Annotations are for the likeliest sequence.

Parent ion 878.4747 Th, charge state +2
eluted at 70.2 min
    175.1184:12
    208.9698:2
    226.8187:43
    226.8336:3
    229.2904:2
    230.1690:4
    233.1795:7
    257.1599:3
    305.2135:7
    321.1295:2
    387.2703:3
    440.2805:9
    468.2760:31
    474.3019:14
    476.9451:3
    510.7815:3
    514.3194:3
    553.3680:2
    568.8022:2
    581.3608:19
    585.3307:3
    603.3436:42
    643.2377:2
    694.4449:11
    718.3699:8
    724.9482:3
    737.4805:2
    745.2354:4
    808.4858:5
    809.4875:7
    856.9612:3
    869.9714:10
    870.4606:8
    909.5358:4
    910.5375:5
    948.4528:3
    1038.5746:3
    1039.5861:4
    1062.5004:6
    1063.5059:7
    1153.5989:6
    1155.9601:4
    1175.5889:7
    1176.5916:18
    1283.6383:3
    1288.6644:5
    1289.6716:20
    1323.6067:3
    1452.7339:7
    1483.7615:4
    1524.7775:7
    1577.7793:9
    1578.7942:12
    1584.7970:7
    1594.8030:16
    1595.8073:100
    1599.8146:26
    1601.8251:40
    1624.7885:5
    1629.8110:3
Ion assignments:
- y5, 603.3436
- b1, 468.2760
- b2, 581.3608
- y4, 474.3019
- y1, 175.1184
- b3, 694.4449
- a1, 440.2805
- y6, 718.3699
- y10, 1175.5889
- y9 M+1, 1063.5059
- intact tag, 305.2135
- b7, 1153.5989
- y9, 1062.5004
- y11, 1288.6644
- b4, 808.4858
- b5, 909.5358
- y2-NH3, 257.1599
- y5-H2O, 585.3307
- b6, 1038.5746
- y3, 387.2703
- y8, 948.4528
- a2, 553.3680
Matches:
1. [TMTpro]-YILNTEDESLVR (very high, 99%)
Calculated mass: 1754.9375 Da
Mass error: -1.5 ppm
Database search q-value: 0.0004
From protein: PilZ domain-containing protein (Bd1007, Q6MP57)
Position in protein: 14-25
Taxon: Bdellovibrio bacteriovorus
Order taken from the database: L10-V11

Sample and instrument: In terms of species, the sample is from Bdellovibrio bacteriovorus HD100. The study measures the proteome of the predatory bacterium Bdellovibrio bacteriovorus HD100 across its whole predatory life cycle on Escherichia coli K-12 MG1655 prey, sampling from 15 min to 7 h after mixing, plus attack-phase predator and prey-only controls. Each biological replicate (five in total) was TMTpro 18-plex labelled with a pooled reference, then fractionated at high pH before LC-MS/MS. Sample conditions: strain: HD100 and K-12 MG1655; material: cell pellet; genotype: wild type; medium: Ca/HEPES buffer. The peptides result from digestion with trypsin. Instrument used: Orbitrap Fusion Lumos.